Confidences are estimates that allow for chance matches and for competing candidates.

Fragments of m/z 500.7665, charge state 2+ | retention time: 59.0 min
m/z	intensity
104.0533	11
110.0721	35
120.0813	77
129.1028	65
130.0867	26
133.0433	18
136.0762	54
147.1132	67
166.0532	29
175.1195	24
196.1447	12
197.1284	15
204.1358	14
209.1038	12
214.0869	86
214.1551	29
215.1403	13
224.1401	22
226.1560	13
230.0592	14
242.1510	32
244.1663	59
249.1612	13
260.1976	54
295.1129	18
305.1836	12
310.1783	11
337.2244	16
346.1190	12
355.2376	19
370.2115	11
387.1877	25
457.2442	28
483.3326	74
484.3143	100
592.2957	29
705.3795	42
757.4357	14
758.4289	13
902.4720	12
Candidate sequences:
* C(+57.02)NALNALPK - 40%
Precursor neutral mass: 999.518 Da
Labelled peaks: 147.1132: y1 +K | 244.1663: y2 +P | 346.1190: b3 +C(+57.02)NA | 129.1028: y1-H2O | 130.0867: y1-NH3 | 226.1560: y2-H2O | 133.0433: a1

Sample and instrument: Digestion was done with trypsin. Ion dissociation was performed by HCD.